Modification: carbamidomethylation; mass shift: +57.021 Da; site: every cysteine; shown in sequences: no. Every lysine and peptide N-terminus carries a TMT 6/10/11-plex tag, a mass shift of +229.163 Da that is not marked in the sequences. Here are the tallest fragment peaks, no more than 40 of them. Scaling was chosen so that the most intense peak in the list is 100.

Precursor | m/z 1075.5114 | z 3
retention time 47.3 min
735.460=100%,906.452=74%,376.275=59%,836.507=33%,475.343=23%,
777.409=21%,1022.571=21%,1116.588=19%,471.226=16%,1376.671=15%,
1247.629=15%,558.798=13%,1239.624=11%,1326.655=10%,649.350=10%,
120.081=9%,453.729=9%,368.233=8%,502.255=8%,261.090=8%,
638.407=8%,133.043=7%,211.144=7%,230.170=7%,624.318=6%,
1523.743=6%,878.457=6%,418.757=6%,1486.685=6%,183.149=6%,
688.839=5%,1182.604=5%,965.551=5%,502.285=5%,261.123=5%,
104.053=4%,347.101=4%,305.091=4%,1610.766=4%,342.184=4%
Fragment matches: 376.28 [y1 +K]; 475.34 [y2 +V]; 638.41 [y3 +Y]; 735.46 [y4 +P]; 368.23 [y4++]; 836.51 [y5 +T]; 418.76 [y5++]; 965.55 [y6 +E]; 1022.57 [y7 +G]; 1182.60 [y8 +C]; 1239.62 [y9 +G]; 1326.66 [y10 +S]; 1486.69 [y11 +C]; 502.29 [b3 +GSQ]; 649.35 [b4 +F]; 777.41 [b5 +Q]; 906.45 [b6 +E]; 1116.59 [b8 +PL]; 1247.63 [b9 +M]; 1376.67 [b10 +E]; 1523.74 [b11 +F]; 1610.77 [b12 +S]; 878.46 [a6]; 183.15 [int PL-CO]; 211.14 [int PL]; 261.09 [int ME]; 261.12 [int PY]; 305.09 [int CSG]; 342.18 [int PLM]; 347.10 [int CGE]; 471.23 [int EPLM]; 104.05 [imm M]; 120.08 [imm F]; 133.04 [imm C(cam)]; 230.17 [cleaved tag]
Proposed peptides:
* GSQFQEPLMEFSGACSGCGETPYVK, 0.99
Mods: only the fixed ones; Molecular formula: C134[13C]8H216N32[15N]2O45S3; Mass error: +2.9 ppm; Share of listed intensity explained: 93%; Cleavages seen: 20 of 24; Source protein: Pyruvate:ferredoxin oxidoreductase (nifJ, A0ABX6NC80); Observed mass: 3223.512 Da; Order not fixed by the main ion series: G1-Q3, P7-L8, G13-A14

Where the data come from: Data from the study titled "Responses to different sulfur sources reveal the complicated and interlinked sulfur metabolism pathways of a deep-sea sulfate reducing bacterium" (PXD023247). Sample organism: Oceanidesulfovibrio marinus. Experimental condition: run type: fraction series; strain: CS1; material: cells. Protein cleavage by trypsin. These are HCD spectra acquired on Q Exactive Plus.